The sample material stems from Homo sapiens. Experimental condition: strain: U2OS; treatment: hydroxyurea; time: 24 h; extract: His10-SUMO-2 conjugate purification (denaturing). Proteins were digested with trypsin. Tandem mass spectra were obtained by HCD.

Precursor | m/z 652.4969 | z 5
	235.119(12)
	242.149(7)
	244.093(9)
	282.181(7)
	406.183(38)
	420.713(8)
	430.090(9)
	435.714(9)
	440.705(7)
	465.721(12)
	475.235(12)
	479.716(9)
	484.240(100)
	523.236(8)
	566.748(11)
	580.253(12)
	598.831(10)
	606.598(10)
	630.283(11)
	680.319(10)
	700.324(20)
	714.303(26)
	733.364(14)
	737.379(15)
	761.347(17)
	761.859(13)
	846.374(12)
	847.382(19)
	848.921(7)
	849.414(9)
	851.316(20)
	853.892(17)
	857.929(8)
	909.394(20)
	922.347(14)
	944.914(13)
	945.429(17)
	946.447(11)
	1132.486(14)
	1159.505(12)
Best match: PERDSEPFSNPLAPDGHDVDDPHSFHQSK picked at isotope +1
Confidence in the match: high
Alternatives: none close
Molecular formula: C140H201N41O50 | Calculated mass: 3256.4446 Da | Matched intensity: 55% | Bonds covered: 10 of 28 | Protein: Protein Red (IK, Q13123) | Residues: 2-30 | Organism: Homo sapiens | Neutral mass: 3257.448 Da (M+1 peak) | Stretches of unproven order: P1-E6, P11-L12, P14-D21, S24-K29
Assignments: {"PH internal": 235.119, "PLA internal": 282.181, "b7 2+": 406.183, "y7 2+": 435.714, "y8-H2O 2+": 475.235, "b8 2+": 479.716, "y8 2+": 484.240, "b9 2+": 523.236, "b10 2+": 580.253, "y16 3+": 606.598, "y17 3+": 630.283, "y19 3+": 700.324, "b6": 714.303, "y6": 733.364, "y16 2+": 909.394, "y17 2+": 944.914, "b10": 1159.505}